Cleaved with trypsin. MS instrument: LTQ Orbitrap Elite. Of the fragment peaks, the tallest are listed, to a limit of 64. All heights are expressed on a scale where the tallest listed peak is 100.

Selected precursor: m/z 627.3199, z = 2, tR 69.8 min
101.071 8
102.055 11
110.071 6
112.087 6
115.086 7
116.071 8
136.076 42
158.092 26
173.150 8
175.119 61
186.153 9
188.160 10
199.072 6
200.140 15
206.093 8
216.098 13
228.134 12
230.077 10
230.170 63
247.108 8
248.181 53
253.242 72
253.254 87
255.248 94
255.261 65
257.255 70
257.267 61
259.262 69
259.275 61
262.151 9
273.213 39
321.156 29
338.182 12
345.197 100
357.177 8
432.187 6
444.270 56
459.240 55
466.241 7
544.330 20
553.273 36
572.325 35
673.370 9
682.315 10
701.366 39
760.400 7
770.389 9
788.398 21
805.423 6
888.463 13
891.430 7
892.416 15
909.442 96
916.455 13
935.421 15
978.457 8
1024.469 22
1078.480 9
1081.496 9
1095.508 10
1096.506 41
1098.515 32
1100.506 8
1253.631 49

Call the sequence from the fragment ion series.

The precursor at m/z 627.3199, charge 2+, has a neutral mass of 1252.625 Da.

The y series goes from the C-terminus, and its starting value is water plus a proton (19.018):
y1 175.119: +156.101 = R
y2 338.182: +163.063 = Y
y3 466.241: +128.059 = Q
y4 553.273: +87.032 = S
y5 682.315: +129.042 = E
y7 909.442: +227.127 = a gap consistent with A + R, or L/I + N, or Q + V
The last y ion falls 344.19 short of MH+, which corresponds to tentatively D, after taking off the terminal +229.16

b series | from N-terminus | start H+ (1.007):
b1 345.197: +344.190 = tentatively D, after taking off the terminal +229.16
b2 459.240: +114.043 = N
b3 572.325: +113.085 = L/I
b4 701.366: +129.041 = E
b5 788.398: +87.032 = S
b6 916.455: +128.057 = Q
What is left from the last b ion to MH+ less water: 319.17 = a gap consistent with R + Y

Reading, N- to C-terminus: [gap 344.190]NLESQYR (unresolved stretches are given as masses). Read L as L or I.

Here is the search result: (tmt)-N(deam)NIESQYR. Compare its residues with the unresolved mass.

The gap of 344.190 is (tmt)-N(deam), calculated 344.190.
Its calculated mass is 1252.625 Da, and the precursor gives 1252.625.

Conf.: 99%
Assignments: 101.071: imm(Q), 102.055: imm(E), 112.087: imm(R-NH3), 136.076: imm(Y), 158.092: y1-NH3, 175.119: y1, 230.170: intact tag, 321.156: y2-NH3, 338.182: y2, 345.197: b1, 357.177: internal-NIE, 459.240: b2, 466.241: y3, 544.330: a3, 553.273: y4, 572.325: b3, 673.370: a4, 682.315: y5, 701.366: b4, 760.400: a5, 770.389: b5-H2O, 788.398: b5, 888.463: a6, 891.430: y7-H2O, 892.416: y7-NH3, 909.442: y7, 916.455: b6, 1253.631: precursor